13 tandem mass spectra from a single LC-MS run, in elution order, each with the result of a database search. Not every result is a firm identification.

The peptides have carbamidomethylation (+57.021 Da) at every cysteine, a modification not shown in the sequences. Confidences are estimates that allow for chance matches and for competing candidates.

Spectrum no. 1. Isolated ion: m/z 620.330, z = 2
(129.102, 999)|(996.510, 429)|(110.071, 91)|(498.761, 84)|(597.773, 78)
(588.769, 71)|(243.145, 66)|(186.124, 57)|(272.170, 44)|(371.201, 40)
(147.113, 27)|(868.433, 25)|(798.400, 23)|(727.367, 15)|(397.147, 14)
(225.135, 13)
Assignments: 147.113 (y1), 371.201 (y3), 727.367 (y6), 798.400 (y7), 996.510 (y9), 498.761 (y9++), 243.145 (b3), 129.102 (y1-H2O), 225.135 (b3-H2O), 110.071 (immonium H)
Top hit: GGKPTAQLDSHK as its M+1 isotope
Estimated confidence: 90%
Modifications: none; Monoisotopic mass: 1237.6415 Da; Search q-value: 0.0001; Observed mass: 1238.645 Da (M+1 peak)

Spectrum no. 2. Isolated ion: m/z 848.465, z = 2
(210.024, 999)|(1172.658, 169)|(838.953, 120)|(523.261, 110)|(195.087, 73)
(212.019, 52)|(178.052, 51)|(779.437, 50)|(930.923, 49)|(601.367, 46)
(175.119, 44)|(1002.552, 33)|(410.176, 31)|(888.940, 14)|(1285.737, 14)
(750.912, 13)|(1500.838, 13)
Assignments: 175.119 (y1), 601.367 (y5), 1002.552 (y9), 1172.658 (y11), 1285.737 (y12), 1500.838 (y15), 750.912 (y15++), 779.437 (y16++), 195.087 (b2), 410.176 (b5), 523.261 (b6), 838.953 (p-H2O++)
Top hit: HGGSAIGLTGKDAELIR as its M+1 isotope
Estimated confidence: 90%
Modifications: none; Monoisotopic mass: 1693.9111 Da; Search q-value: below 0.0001; Observed mass: 1694.915 Da (M+1 peak)

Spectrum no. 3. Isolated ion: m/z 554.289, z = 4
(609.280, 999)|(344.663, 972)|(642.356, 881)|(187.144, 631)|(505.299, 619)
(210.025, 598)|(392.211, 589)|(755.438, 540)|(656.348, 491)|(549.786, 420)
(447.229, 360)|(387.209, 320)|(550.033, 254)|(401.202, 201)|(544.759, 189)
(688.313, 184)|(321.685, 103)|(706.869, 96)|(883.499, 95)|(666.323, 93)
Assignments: 392.211 (y4), 505.299 (y5), 642.356 (y6), 321.685 (y6++), 755.438 (y7), 883.499 (y8), 656.348 (y12++), 706.869 (y13++), 688.313 (b5), 344.663 (b5++), 401.202 (b6++), 544.759 (b9++), 609.280 (b10++), 549.786 (p-NH3++++), 550.033 (p-NH3++++ M+1)
Top hit: CKRQDLTGEEIQLHLSTGK as its M+1 isotope
Estimated confidence: 95%
Modifications: only the fixed ones; Monoisotopic mass: 2212.1270 Da; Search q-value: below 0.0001; Observed mass: 2213.127 Da (M+1 peak)

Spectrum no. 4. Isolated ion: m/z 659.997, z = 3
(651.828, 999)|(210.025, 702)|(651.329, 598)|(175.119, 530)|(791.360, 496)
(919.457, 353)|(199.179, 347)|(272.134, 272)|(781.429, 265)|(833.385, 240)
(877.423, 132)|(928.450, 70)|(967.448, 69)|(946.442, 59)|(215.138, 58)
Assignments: 175.119 (y1), 791.360 (y8), 919.457 (y9), 272.134 (b2), 946.442 (b9), 651.828 (b12++)
Top hit: RN[Deamidated]GSGWTVSIKDVNSGGSR
Estimated confidence: 85%
Modifications: deamidation on N2; Monoisotopic mass: 1976.9664 Da; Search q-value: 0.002; Observed mass: 1976.969 Da

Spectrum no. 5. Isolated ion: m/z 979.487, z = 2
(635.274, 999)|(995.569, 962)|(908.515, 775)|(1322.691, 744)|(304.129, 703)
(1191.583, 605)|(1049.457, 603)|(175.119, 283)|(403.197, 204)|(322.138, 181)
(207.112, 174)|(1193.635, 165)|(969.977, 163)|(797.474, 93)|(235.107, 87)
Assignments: 175.119 (y1), 908.515 (y8), 1193.635 (y11), 1322.691 (y12), 635.274 (b5), 1049.457 (b9), 969.977 (p-H2O++)
Top hit: ARYEDEGIDVATYLSVR as its M+1 isotope
Estimated confidence: 90%
Modifications: none; Monoisotopic mass: 1955.9589 Da; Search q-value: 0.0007; Observed mass: 1956.959 Da (M+1 peak)

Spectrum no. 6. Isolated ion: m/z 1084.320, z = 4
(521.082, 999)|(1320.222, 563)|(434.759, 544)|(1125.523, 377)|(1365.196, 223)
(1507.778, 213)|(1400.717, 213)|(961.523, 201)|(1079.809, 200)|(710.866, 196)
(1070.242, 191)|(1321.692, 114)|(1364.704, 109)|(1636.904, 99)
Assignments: 434.759 (y8++), 961.523 (y18++), 1320.222 (y25++), 1125.523 (b10), 710.866 (b13++)
Top hit: KVLHDSGCEVPVVICPVGVDHIITNEVAPITDIRPAAGQR as its M+2 isotope
Estimated confidence: 60%
Observed mass: 4333.251 Da (M+2 peak)

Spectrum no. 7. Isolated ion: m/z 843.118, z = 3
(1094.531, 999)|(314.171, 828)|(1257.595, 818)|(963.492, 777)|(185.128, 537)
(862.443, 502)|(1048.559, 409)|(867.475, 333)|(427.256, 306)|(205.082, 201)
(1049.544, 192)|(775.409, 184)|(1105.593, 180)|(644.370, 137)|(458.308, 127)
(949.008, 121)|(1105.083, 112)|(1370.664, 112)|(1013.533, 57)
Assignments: 205.082 (y2), 867.475 (b17++), 949.008 (b18++), 1048.559 (b20++)
Top hit: LKPSNPAELDKLLDAAGYQALIGE as its M+1 isotope
Estimated confidence: 60%
Observed mass: 2526.332 Da (M+1 peak)

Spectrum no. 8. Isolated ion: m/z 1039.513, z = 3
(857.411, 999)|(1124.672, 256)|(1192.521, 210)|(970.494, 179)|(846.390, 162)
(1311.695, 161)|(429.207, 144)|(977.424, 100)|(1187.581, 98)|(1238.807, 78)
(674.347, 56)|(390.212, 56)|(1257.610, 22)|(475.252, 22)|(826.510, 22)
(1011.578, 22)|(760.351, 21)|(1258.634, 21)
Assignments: 475.252 (y5), 674.347 (y7), 846.390 (y9), 977.424 (y10), 1192.521 (y12), 1187.581 (b12), 1257.610 (b26++)
Top hit: NMGGLGGLMDKLPSIGGVNLSQMGN[Deamidated]AQGAAEK
Estimated confidence: 55%
Observed mass: 3115.517 Da

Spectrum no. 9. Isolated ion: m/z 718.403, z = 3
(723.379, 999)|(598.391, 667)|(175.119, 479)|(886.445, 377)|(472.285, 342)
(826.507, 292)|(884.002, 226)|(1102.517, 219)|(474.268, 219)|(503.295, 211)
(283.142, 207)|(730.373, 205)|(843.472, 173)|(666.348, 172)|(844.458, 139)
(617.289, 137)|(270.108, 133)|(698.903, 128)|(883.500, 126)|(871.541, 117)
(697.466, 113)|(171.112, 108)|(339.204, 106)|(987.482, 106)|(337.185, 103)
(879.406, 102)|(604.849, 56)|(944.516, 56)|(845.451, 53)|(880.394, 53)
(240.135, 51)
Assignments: 598.391 (y5), 697.466 (y6), 826.507 (y7), 604.849 (y11++), 617.289 (b5), 730.373 (b6), 843.472 (b7), 944.516 (b8), 270.108 (internal-PDG), 339.204 (internal-PQL)
Top hit: LPDQYLITPDGLEVPQLLK as its M+1 isotope
Estimated confidence: 90%
Modifications: none; Monoisotopic mass: 2151.1827 Da; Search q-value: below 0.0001; Observed mass: 2152.187 Da (M+1 peak)

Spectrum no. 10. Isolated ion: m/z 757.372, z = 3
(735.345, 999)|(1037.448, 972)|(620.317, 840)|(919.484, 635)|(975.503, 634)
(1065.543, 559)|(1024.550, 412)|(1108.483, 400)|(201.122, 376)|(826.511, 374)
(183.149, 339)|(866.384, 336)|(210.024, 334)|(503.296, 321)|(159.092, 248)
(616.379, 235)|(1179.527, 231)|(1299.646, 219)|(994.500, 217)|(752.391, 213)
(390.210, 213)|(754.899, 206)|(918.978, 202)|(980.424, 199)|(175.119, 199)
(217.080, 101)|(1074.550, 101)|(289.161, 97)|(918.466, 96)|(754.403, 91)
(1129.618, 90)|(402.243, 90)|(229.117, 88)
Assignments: 175.119 (y1), 289.161 (y2), 402.243 (y3), 620.317 (y5), 735.345 (y6), 866.384 (y7), 980.424 (y8), 1037.448 (y9), 1108.483 (y10), 1179.527 (y11)
Top hit: LGEP[Oxidation]NLFFGVAAGNMDSMINR as its M+1 isotope
Estimated confidence: 85%
Modifications: oxidation on P4; Monoisotopic mass: 2268.0667 Da; Observed mass: 2269.094 Da (M+1 peak)

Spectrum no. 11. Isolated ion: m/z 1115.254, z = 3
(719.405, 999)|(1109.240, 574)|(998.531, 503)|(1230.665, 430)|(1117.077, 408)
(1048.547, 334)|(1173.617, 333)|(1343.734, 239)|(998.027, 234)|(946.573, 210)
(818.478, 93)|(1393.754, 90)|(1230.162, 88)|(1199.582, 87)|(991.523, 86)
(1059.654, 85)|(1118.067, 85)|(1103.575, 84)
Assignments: 719.405 (y6), 818.478 (y7), 946.573 (y8), 1059.654 (y9), 998.027 (y17++), 1048.547 (y18++), 1117.077 (y19++), 1173.617 (y20++), 1230.162 (y21++), 1343.734 (y23++), 1109.240 (p-NH3+++), 998.531 (y17++ M+1), 1230.665 (y21++ M+1)
Top hit: GQADWVNLLLHTPESDELQHLKVPTNFLK as its M+1 isotope
Estimated confidence: 85%
Modifications: none; Monoisotopic mass: 3341.7408 Da; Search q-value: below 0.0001; Observed mass: 3342.740 Da (M+1 peak)

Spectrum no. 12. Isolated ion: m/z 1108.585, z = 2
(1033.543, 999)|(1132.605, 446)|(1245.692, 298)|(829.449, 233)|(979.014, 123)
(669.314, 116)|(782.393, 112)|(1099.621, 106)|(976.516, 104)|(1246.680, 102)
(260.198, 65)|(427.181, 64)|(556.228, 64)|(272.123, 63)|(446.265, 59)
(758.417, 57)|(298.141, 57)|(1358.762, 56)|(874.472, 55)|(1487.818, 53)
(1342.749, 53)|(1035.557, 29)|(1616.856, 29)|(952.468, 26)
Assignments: 758.417 (y8), 829.449 (y9), 976.516 (y10), 1033.543 (y11), 1132.605 (y12), 1245.692 (y13), 1358.762 (y14), 1487.818 (y15), 1616.856 (y16), 952.468 (b9-H2O), 298.141 (internal-PAE), 427.181 (internal-PAEE)
Top hit: SLTPAEEELLVGFASGTLAGPR as its M+1 isotope
Estimated confidence: 45%
Also possible: SLTPAEEELLVGFATGSLAGPR as its M+1 isotope (45%)
More than one peptide fits the precursor and some of the fragments.
Observed mass: 2215.155 Da (M+1 peak)

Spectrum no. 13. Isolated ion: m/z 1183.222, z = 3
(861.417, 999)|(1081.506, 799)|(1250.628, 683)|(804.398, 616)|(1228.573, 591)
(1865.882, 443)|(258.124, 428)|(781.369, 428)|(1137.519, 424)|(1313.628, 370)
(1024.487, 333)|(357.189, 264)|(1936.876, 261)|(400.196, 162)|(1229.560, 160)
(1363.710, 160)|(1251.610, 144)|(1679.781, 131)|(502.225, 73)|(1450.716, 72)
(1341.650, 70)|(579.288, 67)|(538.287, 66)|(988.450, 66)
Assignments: 579.288 (y5), 804.398 (y8), 861.417 (y9), 1024.487 (y10), 1081.506 (y11), 1228.573 (y12), 1341.650 (y13), 1313.628 (b13), 502.225 (internal-PGAFE)
Top hit: GQSPLMALNCAGLPESM[Oxidation]AETELFGYGPGAFEGAR as its M+3 isotope
Estimated confidence: 55%
Observed mass: 3546.644 Da (M+3 peak)

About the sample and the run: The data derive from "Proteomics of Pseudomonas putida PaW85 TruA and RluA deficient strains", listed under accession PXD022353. This one is from Pseudomonas putida KT2440. Conditions of this sample: strain: PaW85 (KT2440 isogenic); material: whole cells; genotype: wild type; medium: M9 glucose + casamino acids; time: mid-log phase. Enzyme used for proteolysis: trypsin. MS used: LTQ Orbitrap XL.